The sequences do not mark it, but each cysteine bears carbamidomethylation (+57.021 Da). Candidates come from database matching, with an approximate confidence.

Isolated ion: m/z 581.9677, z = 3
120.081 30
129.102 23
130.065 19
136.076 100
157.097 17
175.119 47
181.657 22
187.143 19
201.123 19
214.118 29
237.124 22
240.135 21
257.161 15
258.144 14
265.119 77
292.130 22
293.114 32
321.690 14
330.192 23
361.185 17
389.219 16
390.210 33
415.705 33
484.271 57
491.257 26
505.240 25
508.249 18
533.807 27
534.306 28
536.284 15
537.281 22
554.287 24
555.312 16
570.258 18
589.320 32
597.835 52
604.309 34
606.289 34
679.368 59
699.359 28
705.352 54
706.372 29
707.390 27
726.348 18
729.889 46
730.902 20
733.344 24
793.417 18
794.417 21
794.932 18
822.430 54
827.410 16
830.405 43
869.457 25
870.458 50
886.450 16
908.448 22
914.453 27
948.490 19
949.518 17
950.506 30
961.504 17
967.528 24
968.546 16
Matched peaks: 175.119 y1, 390.210 y4, 491.257 y5, 606.289 y6, 705.352 y7, 536.284 y16+++, 570.258 b5, 726.348 b7, 237.124 y5-H2O++, 908.448 b9-H2O
Best hit: HTTTEVGLSIVDTSAGR 0.90
PTMs: none | Molecular formula: C72H122N22O28 | Theoretical neutral mass: 1742.8799 Da | Error: +0.8 ppm | Intensity explained: 16% | Backbone bonds with an ion: 8 of 16 | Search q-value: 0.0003
Probable second peptide in the scan: RLWENAGSPEVDTNR, charge 3, m/z 581.95; its peaks: 505.240 y4, 604.309 y5, 699.359 b5, 733.344 y6, 827.410 b7, 830.405 y7, 914.453 b8

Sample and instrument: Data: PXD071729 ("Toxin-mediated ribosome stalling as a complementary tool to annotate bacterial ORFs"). The sample material stems from Mycobacterium tuberculosis H37Rv. Cleavage enzyme: trypsin. Mass spectrometer used: Orbitrap Eclipse.